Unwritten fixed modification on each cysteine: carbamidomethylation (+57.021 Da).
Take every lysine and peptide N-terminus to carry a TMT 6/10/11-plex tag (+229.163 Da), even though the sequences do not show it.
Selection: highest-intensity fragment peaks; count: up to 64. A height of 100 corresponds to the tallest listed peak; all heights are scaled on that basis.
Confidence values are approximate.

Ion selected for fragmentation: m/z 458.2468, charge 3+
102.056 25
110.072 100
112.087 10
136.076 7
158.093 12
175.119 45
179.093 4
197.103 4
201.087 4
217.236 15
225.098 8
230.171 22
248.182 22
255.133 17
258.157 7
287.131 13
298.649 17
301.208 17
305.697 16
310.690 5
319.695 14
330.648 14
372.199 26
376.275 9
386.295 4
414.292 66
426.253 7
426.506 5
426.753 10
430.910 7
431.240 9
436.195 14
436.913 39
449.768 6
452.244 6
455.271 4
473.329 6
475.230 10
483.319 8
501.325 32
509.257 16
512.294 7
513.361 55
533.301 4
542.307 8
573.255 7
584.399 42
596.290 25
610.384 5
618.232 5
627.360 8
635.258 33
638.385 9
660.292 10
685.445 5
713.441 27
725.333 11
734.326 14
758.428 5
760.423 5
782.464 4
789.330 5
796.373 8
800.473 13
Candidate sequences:
1. ALVAESHNM(+15.99)R: near certain
Theoretical neutral mass: 1371.7132 Da
Share of listed intensity explained: 70%
Peak labels: 110.072 Imm-H | 414.292 b2 | 513.361 b3 | 175.119 y1 | 584.399 b4 | 436.913 precursor-CH4SO³⁺ | 713.441 b5 | 372.199 y3-CH4SO | 102.056 Imm-E | 596.290 y5-CH4SO | 230.171 intact tag | 298.649 y5-CH4SO²⁺ | 255.133 y4-CH4SO²⁺ | 301.208 b1 | 509.257 y4-CH4SO | 330.648 y5²⁺ | 436.195 y3 | 287.131 y4²⁺ | 800.473 b6 | 158.093 y1-NH3 | 725.333 y6-CH4SO | 112.087 Imm-R-NH3 | 660.292 y5 | 796.373 y7-CH4SO | 225.098 internal SH | 258.157 y2-CH4SO | 573.255 y4 | 452.244 precursor-H2O³⁺ | 789.330 y6 | 685.445 a5 | 386.295 a2 | 197.103 internal SH-CO | 201.087 internal AE | 782.464 b6-H2O

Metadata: Source organism: Rattus norvegicus. Conditions of this sample: material: adenohypophysis; multiplexed conditions: negative control and GnRH (gonadorelin) treated. Proteolysis was carried out with trypsin. Mass spectrometer Q Exactive HF, fragmentation HCD.